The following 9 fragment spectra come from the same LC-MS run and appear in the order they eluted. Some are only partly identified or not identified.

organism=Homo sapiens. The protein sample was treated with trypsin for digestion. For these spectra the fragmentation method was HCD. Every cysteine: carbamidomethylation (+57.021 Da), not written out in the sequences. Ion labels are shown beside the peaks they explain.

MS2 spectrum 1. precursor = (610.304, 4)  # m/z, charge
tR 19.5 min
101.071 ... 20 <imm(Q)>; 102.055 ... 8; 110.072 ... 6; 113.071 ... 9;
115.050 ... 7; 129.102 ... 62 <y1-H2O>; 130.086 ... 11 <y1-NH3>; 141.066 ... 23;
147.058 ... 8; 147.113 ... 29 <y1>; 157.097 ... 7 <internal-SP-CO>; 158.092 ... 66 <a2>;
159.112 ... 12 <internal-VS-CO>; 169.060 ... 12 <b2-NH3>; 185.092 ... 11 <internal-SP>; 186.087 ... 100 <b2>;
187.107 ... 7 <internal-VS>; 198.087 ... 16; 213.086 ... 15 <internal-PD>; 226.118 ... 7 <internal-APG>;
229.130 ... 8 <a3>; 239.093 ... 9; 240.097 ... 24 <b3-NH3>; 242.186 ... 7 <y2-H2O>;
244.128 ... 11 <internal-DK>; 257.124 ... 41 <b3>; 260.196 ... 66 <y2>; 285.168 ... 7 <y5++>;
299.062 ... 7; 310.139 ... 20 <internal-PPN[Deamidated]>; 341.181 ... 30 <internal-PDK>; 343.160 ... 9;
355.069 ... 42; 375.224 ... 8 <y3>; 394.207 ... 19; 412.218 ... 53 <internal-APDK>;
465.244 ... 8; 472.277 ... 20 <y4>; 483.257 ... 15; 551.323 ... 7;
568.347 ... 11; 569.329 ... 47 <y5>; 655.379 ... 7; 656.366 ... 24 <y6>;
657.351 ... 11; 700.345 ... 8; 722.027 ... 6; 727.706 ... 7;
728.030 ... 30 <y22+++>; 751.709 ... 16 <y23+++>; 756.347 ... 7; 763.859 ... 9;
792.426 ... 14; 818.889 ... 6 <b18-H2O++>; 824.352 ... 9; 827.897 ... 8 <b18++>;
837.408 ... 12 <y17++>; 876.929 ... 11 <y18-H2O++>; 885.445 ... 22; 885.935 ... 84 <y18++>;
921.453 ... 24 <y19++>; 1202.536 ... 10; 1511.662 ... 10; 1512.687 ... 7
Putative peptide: NAAPDKAPGSGDRVSGSSQSPPN[Deamidated]LK
Chance of being right: 99%
Runners-up: none close
Modifications: deamidation on N23; Bond coverage: 12 of 24

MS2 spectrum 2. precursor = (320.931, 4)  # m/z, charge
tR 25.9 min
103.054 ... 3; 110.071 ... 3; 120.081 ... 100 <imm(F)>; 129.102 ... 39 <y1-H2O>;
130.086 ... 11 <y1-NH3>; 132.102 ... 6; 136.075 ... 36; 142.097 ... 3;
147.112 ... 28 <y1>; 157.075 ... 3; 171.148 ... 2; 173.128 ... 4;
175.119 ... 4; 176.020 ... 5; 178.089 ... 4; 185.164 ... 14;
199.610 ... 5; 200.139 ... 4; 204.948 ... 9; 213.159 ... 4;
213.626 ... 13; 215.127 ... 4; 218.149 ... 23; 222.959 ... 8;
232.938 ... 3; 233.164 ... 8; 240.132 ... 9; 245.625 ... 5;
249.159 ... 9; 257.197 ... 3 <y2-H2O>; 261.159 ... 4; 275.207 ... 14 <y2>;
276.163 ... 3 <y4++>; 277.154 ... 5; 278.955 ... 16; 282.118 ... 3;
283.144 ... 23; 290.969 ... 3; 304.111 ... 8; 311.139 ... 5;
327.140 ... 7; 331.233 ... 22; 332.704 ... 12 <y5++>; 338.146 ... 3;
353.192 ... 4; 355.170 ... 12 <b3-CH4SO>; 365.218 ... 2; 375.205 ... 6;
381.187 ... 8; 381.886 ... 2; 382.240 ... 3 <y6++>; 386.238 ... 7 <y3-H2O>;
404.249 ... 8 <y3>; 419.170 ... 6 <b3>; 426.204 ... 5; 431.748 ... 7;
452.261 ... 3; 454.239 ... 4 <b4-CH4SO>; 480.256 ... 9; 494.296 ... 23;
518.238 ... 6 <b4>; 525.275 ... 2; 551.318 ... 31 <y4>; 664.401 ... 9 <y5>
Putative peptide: M[Oxidation]RDVVLFEKK
Chance of being right: 99%
Runners-up: none close
Modifications: oxidation on M1; Bond coverage: 7 of 9

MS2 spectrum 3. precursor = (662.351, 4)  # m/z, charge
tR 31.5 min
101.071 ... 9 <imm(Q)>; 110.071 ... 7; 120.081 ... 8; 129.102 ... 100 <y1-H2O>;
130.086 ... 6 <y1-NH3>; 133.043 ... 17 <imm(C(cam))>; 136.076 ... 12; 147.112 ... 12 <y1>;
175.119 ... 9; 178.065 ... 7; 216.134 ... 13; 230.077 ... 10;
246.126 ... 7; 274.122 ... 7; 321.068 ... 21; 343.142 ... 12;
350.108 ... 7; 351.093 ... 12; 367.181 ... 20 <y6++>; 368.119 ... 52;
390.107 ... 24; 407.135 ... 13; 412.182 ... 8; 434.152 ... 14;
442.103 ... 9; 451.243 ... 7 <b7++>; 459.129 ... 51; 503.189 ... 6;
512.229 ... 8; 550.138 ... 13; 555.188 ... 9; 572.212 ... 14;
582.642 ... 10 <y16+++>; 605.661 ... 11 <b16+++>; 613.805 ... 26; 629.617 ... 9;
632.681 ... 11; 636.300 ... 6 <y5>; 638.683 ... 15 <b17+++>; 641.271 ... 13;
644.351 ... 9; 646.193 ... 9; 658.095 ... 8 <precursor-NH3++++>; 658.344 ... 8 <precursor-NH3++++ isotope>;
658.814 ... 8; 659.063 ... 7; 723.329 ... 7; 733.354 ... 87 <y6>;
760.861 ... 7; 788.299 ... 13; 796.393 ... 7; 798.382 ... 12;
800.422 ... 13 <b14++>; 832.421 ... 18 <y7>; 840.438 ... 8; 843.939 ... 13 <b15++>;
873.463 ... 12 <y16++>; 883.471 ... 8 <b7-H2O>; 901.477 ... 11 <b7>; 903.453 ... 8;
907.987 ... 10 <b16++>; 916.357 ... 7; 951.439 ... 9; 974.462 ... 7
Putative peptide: KLECLKEPGKTSVESKVPTQMEK
Chance of being right: 90%
Runners-up: none close
Modifications: only the fixed ones; Bond coverage: 7 of 22

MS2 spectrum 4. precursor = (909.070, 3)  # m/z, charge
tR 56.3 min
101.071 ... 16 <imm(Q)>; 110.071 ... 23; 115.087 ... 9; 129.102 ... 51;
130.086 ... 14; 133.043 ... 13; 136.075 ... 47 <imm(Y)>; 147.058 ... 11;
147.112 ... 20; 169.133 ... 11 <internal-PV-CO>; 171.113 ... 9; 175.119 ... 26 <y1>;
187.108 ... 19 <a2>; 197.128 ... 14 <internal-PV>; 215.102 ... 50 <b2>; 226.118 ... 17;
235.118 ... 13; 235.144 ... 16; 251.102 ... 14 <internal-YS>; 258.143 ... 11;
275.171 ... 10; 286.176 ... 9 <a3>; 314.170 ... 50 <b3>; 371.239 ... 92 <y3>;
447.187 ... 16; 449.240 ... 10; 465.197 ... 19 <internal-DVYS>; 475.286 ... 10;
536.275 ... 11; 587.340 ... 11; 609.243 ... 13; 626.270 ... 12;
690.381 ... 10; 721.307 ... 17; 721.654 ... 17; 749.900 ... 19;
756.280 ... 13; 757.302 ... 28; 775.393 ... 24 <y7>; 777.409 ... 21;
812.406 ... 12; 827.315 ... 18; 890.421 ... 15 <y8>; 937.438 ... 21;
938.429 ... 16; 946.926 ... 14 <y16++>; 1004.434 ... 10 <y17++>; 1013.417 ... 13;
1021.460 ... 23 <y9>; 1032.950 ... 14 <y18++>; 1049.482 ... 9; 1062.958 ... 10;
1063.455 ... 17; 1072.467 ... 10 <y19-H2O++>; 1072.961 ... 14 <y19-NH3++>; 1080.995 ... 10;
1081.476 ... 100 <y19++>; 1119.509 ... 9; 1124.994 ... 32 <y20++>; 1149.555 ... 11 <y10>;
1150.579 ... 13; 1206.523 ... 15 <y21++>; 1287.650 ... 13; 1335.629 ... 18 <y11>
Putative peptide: VDVYSPGDN[Deamidated]QAQDWKMDTSTDPVR
Chance of being right: 45%
Runners-up: VDVYSPGDNQ[Deamidated]AQDWKMDTSTDPVR (confidence 30%); VDVYSPGDNQAQ[Deamidated]DWKMDTSTDPVR (confidence 25%)
These differ only in where the modification sits.

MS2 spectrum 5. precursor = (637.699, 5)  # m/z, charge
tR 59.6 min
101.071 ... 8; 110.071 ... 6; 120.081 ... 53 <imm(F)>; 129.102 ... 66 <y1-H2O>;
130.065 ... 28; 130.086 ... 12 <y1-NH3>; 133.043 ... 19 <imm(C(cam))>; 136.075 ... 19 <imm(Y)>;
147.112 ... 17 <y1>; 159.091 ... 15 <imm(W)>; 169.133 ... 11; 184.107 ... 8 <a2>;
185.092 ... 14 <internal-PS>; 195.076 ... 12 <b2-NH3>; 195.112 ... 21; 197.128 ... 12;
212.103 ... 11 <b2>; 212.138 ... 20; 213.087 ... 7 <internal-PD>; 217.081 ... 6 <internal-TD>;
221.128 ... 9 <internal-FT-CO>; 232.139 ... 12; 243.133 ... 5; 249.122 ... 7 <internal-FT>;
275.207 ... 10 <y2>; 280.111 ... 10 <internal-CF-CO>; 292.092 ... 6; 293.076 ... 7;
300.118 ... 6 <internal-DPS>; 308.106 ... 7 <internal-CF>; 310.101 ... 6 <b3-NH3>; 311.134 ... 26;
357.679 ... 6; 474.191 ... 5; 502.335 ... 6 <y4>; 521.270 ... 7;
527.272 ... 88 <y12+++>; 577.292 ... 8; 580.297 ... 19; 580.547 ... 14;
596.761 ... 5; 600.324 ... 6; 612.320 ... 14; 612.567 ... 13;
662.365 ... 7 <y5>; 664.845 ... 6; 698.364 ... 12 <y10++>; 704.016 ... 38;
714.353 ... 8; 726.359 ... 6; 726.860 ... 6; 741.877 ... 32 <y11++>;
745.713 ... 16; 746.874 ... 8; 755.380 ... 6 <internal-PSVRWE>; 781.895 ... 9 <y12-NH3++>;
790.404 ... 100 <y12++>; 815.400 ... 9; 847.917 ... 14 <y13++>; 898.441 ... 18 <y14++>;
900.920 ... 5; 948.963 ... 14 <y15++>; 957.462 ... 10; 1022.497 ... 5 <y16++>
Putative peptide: NPDADKGPWCFTTDPSVRWEYCNLKK
Chance of being right: 90%
Runners-up: none close
Modifications: only the fixed ones; Bond coverage: 12 of 25

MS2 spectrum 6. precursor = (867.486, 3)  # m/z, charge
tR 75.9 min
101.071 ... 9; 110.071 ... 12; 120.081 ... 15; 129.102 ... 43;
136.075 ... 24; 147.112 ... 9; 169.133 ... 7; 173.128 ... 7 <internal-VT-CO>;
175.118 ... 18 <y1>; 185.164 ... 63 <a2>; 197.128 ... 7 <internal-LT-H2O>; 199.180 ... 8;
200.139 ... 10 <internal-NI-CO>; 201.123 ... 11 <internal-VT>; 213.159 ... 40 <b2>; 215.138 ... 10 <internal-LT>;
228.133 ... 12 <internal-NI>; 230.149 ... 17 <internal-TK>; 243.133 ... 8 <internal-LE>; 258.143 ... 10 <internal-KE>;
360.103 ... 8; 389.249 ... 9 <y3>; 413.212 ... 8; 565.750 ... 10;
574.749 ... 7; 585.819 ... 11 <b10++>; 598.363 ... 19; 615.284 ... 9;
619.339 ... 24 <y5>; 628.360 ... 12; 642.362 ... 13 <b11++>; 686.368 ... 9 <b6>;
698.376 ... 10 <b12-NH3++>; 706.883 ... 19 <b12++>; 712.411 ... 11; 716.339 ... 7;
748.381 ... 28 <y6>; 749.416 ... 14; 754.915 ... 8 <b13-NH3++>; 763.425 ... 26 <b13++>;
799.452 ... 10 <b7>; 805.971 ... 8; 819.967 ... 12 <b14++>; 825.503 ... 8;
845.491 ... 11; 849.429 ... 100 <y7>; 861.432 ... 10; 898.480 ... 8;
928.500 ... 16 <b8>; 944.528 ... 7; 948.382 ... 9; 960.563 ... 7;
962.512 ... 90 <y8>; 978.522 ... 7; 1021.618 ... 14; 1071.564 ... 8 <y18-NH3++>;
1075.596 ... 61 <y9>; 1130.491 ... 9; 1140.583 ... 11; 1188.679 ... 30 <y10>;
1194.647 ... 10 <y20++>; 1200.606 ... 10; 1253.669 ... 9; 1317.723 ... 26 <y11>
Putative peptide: IVTKEDLEKNIEIILTETETLR
Chance of being right: 99%
Runners-up: none close
Modifications: none; Bond coverage: 14 of 21

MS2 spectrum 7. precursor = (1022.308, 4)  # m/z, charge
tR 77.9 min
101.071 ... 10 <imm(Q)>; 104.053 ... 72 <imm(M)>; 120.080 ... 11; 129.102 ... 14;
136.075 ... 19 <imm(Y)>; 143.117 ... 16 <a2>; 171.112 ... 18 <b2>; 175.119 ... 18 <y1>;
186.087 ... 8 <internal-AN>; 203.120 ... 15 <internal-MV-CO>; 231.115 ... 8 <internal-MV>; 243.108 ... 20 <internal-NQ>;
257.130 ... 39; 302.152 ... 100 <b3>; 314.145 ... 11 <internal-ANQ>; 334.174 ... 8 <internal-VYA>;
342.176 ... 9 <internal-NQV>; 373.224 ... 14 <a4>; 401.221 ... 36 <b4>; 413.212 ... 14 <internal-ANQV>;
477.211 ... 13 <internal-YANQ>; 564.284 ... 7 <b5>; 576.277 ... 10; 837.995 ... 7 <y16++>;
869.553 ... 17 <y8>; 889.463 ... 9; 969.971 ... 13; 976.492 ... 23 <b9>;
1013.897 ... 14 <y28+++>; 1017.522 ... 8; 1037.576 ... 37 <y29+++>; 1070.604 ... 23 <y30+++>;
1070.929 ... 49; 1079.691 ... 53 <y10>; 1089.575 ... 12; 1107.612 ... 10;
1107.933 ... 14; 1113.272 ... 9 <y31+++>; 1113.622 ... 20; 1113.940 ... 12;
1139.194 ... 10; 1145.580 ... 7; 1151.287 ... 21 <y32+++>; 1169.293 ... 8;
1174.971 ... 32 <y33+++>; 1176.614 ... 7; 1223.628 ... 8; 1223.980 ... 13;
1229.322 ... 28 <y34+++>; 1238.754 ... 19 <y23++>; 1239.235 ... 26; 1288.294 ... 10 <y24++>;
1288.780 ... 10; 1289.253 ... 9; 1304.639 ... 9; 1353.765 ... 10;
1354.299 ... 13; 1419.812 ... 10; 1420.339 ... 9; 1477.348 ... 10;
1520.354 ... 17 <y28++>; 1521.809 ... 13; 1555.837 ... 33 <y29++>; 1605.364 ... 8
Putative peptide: GLMVYANQVASDMMVSLMKTLKVHSSGKPIPASVVLKR
Chance of being right: 90%
Runners-up: none close
Modifications: none; Bond coverage: 15 of 37

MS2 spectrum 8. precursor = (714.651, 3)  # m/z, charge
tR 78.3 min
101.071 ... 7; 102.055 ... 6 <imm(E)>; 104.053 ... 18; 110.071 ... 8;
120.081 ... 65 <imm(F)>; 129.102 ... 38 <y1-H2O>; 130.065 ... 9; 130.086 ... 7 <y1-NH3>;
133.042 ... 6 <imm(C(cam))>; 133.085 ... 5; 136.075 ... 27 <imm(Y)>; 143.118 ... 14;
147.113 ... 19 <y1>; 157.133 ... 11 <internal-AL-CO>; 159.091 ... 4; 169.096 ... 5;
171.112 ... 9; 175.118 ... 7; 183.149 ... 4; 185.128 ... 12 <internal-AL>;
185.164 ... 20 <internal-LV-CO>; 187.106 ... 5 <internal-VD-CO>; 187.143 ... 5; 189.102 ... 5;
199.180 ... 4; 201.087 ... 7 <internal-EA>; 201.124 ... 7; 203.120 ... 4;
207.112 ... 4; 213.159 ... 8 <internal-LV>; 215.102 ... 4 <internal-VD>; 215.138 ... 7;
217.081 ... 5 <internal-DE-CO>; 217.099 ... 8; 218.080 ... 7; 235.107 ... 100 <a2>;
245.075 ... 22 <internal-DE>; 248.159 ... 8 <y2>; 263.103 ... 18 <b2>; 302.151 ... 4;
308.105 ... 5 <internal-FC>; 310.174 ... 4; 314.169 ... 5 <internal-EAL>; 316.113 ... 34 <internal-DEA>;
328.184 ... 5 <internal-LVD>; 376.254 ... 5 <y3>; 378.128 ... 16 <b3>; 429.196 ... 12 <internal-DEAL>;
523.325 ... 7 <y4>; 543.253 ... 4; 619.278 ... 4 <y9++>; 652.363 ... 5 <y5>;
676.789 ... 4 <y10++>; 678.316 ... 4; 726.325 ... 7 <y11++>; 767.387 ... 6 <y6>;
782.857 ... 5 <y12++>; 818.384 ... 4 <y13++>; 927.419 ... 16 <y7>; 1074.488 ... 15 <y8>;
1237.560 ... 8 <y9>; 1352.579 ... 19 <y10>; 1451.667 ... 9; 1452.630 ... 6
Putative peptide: N[Deamidated]FDEALVDYFCDEFKTK
Chance of being right: 99%
Runners-up: none close
Modifications: deamidation on N1; Bond coverage: 15 of 16

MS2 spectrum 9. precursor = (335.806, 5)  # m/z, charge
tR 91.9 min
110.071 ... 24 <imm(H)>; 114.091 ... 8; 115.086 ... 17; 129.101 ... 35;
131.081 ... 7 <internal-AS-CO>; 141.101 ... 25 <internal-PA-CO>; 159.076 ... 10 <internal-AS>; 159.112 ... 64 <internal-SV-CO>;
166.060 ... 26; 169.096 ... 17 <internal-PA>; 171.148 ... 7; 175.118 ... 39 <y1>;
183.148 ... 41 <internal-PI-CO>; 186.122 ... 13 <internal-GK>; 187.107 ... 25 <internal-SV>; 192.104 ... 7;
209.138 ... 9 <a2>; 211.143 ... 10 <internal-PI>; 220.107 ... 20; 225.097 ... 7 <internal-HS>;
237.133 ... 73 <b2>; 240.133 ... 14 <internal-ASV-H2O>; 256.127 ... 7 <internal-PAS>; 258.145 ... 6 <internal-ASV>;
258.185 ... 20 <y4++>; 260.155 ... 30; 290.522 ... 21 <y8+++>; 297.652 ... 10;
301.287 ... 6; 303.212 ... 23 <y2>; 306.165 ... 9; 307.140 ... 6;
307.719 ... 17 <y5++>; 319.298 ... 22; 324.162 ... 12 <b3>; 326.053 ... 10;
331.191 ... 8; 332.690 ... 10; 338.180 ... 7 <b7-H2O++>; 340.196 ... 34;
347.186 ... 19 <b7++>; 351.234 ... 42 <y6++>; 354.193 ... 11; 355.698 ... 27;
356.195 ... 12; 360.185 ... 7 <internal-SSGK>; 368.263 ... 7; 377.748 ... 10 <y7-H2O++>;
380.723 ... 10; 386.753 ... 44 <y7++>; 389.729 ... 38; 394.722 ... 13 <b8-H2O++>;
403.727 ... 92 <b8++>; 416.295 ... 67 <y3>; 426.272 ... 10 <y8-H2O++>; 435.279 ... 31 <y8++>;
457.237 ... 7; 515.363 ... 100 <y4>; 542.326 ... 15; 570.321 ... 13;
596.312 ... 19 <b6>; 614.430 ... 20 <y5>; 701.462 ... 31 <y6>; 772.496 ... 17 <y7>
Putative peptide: VHSSGKPIPASVVLKR
Chance of being right: 99%
Runners-up: none close
Modifications: none; Bond coverage: 12 of 15